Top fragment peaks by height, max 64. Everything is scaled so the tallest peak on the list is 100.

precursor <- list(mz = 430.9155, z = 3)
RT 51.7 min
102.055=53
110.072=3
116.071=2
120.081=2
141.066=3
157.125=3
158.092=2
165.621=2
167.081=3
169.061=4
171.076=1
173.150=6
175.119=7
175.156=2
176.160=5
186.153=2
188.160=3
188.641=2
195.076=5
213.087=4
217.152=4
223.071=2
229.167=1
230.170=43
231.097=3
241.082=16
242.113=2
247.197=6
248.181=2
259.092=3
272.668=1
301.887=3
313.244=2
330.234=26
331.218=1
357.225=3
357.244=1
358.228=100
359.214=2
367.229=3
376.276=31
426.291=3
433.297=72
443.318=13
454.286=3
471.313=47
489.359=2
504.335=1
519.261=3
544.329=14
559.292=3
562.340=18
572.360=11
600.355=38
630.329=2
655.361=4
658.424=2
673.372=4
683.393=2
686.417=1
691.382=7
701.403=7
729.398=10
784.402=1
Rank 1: [+229.1629]-QLEEEGK[+229.1629] (0.99)
Formula: C50[13C]8H97N11[15N]2O19 | Error: +1.1 ppm | Matched intensity: 83% | Bond coverage: 6 of 6 | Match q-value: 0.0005 | From protein: Myosin-6 (Myh6, Q02566) | Protein's organism: Mus musculus | Residues whose order the peaks leave open: none
Identified fragments:
y1+ +K[+229.1629]	376.276
y1++	188.641
y2+ +G	433.297
y2++	217.152
y3+ +E	562.340
y4+ +E	691.382
b1+ +[+229.1629]-Q	358.228
b2+ +L	471.313
b3+ +E	600.355
b4+ +E	729.398
y3-H2O+	544.329
y3-H2O++	272.668
y4-H2O+	673.372
b2-NH3+	454.286
a1+	330.234
a2+	443.318
a3+	572.360
a4+	701.403
internal-EE-CO	231.097
internal-EE-H2O	241.082
internal-EE	259.092
immonium E	102.055
intact tag	230.170

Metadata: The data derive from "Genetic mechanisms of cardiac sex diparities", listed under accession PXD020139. Material from Mus musculus was analysed. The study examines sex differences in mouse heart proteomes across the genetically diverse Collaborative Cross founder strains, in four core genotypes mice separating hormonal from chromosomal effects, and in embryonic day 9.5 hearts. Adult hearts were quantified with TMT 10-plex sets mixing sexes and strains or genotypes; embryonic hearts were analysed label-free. Hearts lysed with or without subcellular fractionation, reduced (TCEP), alkylated (CAM), methanol/chloroform precipitated, trypsin digested, TMT 10-plex labelled (adult) or label-free (e9.5), StageTip or high-pH reversed-phase fractionated into 10 fractions, LC-MS/MS on Q Exactive HF. Sample details: material: heart; mixed conditions: sexes and strains or genotypes in one TMT set; fraction: 3. The proteins had been digested by trypsin. Data were collected with HCD fragmentation on Q Exactive HF.